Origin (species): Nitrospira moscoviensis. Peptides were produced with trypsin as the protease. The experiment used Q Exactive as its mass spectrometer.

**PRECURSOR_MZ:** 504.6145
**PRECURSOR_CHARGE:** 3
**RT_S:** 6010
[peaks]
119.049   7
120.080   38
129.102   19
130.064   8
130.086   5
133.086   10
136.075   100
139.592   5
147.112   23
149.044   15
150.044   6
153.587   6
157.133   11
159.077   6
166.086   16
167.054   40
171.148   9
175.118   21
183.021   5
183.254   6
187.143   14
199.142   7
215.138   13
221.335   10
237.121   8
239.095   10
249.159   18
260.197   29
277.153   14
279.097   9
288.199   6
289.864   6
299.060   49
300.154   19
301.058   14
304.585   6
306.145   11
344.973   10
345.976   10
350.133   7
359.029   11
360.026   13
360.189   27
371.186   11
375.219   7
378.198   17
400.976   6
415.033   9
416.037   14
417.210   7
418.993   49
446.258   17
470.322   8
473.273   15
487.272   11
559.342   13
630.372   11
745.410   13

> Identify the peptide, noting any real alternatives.
* LYTIIYDAIADIK	very strong

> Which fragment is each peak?
Imm-Y (136.075), y2 (260.197), b3-H2O (360.189), y1 (147.112), internal DAI (300.154), y1-H2O (129.102), a2 (249.159), y4 (446.258), b3 (378.198), b4-H2O (473.273), b2 (277.153), y7 (745.410), y5 (559.342), y6 (630.372), y3 (375.219), internal YDA (350.133), y1-NH3 (130.086)